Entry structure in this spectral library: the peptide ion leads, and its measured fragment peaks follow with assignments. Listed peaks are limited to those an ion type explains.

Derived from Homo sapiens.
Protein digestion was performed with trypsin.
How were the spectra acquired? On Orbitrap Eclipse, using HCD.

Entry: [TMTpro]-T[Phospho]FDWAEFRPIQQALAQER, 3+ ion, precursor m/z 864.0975
120.081:30 [F immonium]
158.092:15 [y1-NH3]
159.091:26 [W immonium]
175.119:76 [y1]
304.161:11 [y2]
305.214:20 [whole tag]
339.202:10 [internal PIQ]
432.220:9 [y3]
486.230:10 [b1]
503.256:15 [y4]
535.320:8 [b2-H3PO4]
538.298:9 [internal PIQQA]
616.340:13 [y5]
650.347:43 [b3-H3PO4]
655.369:7 [y11^2]
687.377:14 [y6]
728.904:59 [y12^2]
729.405:98 [y12^2 M+1]
748.323:12 [b3]
815.436:16 [y7]
828.944:9 [y14^2]
907.462:14 [b5-H3PO4]
912.976:9 [y15-H2O^2]
913.477:15 [y15-NH3^2]
921.982:87 [y15^2]
925.485:15 [y8-H2O]
926.471:9 [y8-NH3]
943.493:18 [y8]
1036.504:14 [b6-H3PO4]
1053.029:8 [y17^2]
1136.603:8 [y10-NH3]
1153.630:100 [y10]
1292.703:8 [y11-NH3]
1439.772:7 [y12-NH3]
Certainty: 99%

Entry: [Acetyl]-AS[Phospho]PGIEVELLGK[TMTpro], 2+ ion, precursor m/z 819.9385
143.117:1 [internal GI-CO]
155.081:8 [internal PG]
171.112:1 [internal GI]
183.076:1 [b2-H3PO4]
201.123:2 [internal EV-CO]
211.107:2 [internal EV-H2O]
215.138:2 [internal IE-CO]
229.118:4 [internal EV]
243.133:5 [internal IE]
265.057:2 [internal S[Phospho]P]
268.165:7 [internal PGI]
280.128:60 [b3-H3PO4]
300.155:1 [internal GIE]
305.214:7 [whole tag]
322.079:2 [internal S[Phospho]PG]
337.150:65 [b4-H3PO4]
340.149:2 [internal EVE-H2O]
342.201:3 [internal IEV]
358.160:5 [internal EVE]
378.105:1 [b3]
397.207:15 [internal PGIE]
435.126:14 [b4]
450.233:40 [b5-H3PO4]
451.319:23 [y1]
471.244:3 [internal IEVE]
496.275:5 [internal PGIEV]
508.340:100 [y2]
520.215:9 [a5]
548.210:8 [b5]
579.276:56 [b6-H3PO4]
621.424:43 [y3]
625.318:6 [internal PGIEVE]
677.252:3 [b6]
678.344:17 [b7-H3PO4]
734.508:26 [y4]
807.386:15 [b8-H3PO4]
845.539:6 [y5-H2O]
863.550:28 [y5]
920.467:1 [b9-H3PO4]
962.617:20 [y6]
1073.649:6 [y7-H2O]
1091.659:21 [y7]
1204.740:2 [y8]
1261.766:3 [y9]
Certainty: 99%

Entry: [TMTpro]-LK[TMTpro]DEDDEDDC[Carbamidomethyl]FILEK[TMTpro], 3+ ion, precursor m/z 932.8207
120.080:6 [F immonium]
305.213:31 [whole tag]
418.298:17 [b1]
451.319:78 [y1]
483.316:26 [b3^2]
547.838:12 [b4^2]
562.351:9 [y2-H2O]
580.361:81 [y2]
605.351:23 [b5^2]
662.864:38 [b6^2]
693.445:100 [y3]
727.388:8 [b7^2]
784.900:26 [b8^2]
806.529:33 [y4]
842.412:37 [b9^2]
842.913:57 [b9^2 M+1]
913.922:9 [b10-NH3^2]
922.427:50 [b10^2]
927.147:9 [p-NH3^3]
953.598:14 [y5]
995.961:22 [b11^2]
1052.499:9 [b12^2]
1113.628:8 [y6]
1324.719:6 [b6]
Certainty: 99%

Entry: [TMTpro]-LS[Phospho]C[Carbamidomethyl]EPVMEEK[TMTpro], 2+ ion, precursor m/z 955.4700
305.213:80 [whole tag]
328.168:5 [internal PVM]
390.302:57 [a1]
418.298:77 [b1]
451.319:81 [y1]
457.210:8 [internal EPVM]
487.319:57 [b2-H3PO4]
562.350:9 [y2-H2O]
580.361:47 [y2]
586.253:5 [internal PVMEE]
647.349:27 [b3-H3PO4]
691.392:8 [y3-H2O]
709.403:37 [y3]
776.391:86 [b4-H3PO4]
822.431:5 [y4-H2O]
840.443:50 [y4]
873.443:18 [b5-H3PO4]
874.367:10 [b4]
939.511:6 [y5]
972.512:32 [b6-H3PO4]
1018.551:5 [y6-H2O]
1036.563:84 [y6]
1037.566:100 [y6 M+1]
1103.551:17 [b7-H3PO4]
1147.595:5 [y7-H2O]
1148.595:7 [y7-H2O M+1]
1165.604:7 [y7]
1232.595:15 [b8-H3PO4]
1361.637:9 [b9-H3PO4]
1394.657:7 [y9-H3PO4]
Certainty: 99%

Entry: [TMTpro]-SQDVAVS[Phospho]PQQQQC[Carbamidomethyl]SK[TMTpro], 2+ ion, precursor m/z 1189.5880
226.118:4 [internal PQ]
257.124:4 [internal QQ]
305.213:25 [whole tag]
354.176:6 [internal PQQ]
364.251:5 [a1]
392.245:22 [b1]
451.319:26 [y1]
482.234:6 [internal PQQQ]
492.310:4 [a2]
502.294:3 [b2-H2O]
520.304:17 [b2]
538.351:26 [y2]
617.319:7 [b3-H2O]
635.331:100 [b3]
698.381:30 [y3]
706.403:12 [a4]
716.389:4 [b4-H2O]
734.399:55 [b4]
777.441:7 [a5]
787.426:6 [b5-H2O]
805.436:62 [b5]
809.416:9 [y4-NH3]
826.440:19 [y4]
876.511:6 [a6]
904.504:19 [b6]
936.493:3 [y5-H2O]
937.477:9 [y5-NH3]
954.498:11 [y5]
973.525:35 [b7-H3PO4]
1064.544:2 [y6-H2O]
1065.532:8 [y6-NH3]
1070.578:5 [b8-H3PO4]
1082.557:10 [y6]
1198.634:5 [b9-H3PO4]
1199.640:6 [b9-H3PO4 M+1]
1210.609:4 [y7]
1290.650:5 [y8-NH3]
1307.665:18 [y8]
1308.669:26 [y8 M+1]
1326.692:4 [b10-H3PO4]
1327.699:4 [b10-H3PO4 M+1]
1376.683:6 [y9-H3PO4]
1377.688:7 [y9-H3PO4 M+1]
Certainty: 99%

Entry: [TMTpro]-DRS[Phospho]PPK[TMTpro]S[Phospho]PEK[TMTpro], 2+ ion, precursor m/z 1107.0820
305.213:17 [whole tag]
420.240:13 [b1]
451.318:15 [y1]
562.351:3 [y2-H2O]
576.341:14 [b2]
627.412:3 [internal PPK[TMTpro]]
645.362:100 [b3-H3PO4]
659.402:3 [y3-H2O]
677.413:27 [y3]
746.434:8 [y4-H3PO4]
1058.089:15 [p-H3PO4^2]
1271.764:2 [b6-H3PO4]
1275.787:8 [y6-H3PO4]
1372.840:38 [y7-H3PO4]
1438.760:4 [b7-H3PO4]
1470.813:3 [y7]
Certainty: 99%